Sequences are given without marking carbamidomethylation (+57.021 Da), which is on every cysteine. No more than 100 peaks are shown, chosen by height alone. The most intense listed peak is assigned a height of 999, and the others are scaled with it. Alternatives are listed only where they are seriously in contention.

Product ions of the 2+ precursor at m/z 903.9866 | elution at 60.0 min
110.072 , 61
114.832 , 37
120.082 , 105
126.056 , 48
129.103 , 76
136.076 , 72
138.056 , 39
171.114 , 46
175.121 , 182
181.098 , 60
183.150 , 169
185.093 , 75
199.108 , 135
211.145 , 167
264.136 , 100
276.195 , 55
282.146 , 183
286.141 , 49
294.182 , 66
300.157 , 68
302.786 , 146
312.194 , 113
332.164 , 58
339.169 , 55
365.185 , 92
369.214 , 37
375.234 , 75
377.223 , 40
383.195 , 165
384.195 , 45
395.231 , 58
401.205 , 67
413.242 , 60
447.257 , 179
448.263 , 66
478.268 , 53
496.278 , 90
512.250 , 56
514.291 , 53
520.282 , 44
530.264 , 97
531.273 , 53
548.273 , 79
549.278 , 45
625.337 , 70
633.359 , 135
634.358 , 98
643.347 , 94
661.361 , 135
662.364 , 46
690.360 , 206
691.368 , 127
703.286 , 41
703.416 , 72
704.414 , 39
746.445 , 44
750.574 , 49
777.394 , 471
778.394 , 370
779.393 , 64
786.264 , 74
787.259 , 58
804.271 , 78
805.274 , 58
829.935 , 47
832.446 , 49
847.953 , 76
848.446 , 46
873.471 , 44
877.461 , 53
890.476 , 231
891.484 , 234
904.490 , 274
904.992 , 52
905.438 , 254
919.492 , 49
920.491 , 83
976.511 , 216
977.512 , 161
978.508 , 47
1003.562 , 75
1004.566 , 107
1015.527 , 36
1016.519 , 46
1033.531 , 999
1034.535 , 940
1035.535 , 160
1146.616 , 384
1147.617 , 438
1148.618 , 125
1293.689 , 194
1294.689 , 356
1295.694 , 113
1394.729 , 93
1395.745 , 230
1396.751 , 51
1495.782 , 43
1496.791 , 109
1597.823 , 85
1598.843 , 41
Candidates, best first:
#1 LPTTTFIGGSENTLSLR	near certain
PTMs: none; Elemental formula: C79H131N21O27; Calculated mass: 1805.9523 Da; Error: +3.5 ppm; Explained intensity: 48%; Bonds covered: 12 of 16; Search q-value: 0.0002; Protein: 2-oxoglutarate dehydrogenase-like, mitochondrial (Ogdhl, D3ZQD3); Location: 175-191; Measured neutral mass: 1805.959 Da; Order taken from the database: L1-P2, N12-L14, S15-L16
Identified fragments: 120.082 imm(F); 175.121 y1; 183.150 a2; 211.145 b2; 282.146 int(PTT-H2O); 294.182 b3-H2O; 300.157 int(PTT); 312.194 b3; 375.234 y3; 395.231 b4-H2O; 401.205 int(PTTT); 413.242 b4; 496.278 b5-H2O; 514.291 b5; 548.273 int(PTTTF); 549.278 int(PTTTF) isotope; 643.347 b6-H2O; 661.361 b6; 662.364 b6 isotope; 703.416 y6; 704.414 y6 isotope; 832.446 y7; 919.492 y8; 976.511 y9; 977.512 y9 isotope; 978.508 y9 2nd isotope; 1015.527 y10-H2O; 1016.519 y10-NH3; 1033.531 y10; 1034.535 y10 isotope; 1035.535 y10 2nd isotope; 1146.616 y11; 1147.617 y11 isotope; 1148.618 y11 2nd isotope; 1293.689 y12; 1394.729 y13; 1495.782 y14

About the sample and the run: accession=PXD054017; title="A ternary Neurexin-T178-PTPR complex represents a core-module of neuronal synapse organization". Organisms in this study: Mus musculus and Rattus norvegicus. Brain or neuron membrane fractions solubilized in CL-91, affinity-purified, run briefly on SDS-PAGE, lanes cut in two sections, in-gel trypsin digest; nanoLC C18, acetic acid/acetonitrile gradient, Orbitrap Elite (CID top10) or Q Exactive HF-X (HCD top25), positive mode. The digestion used trypsin. Tandem mass spectra were obtained by HCD.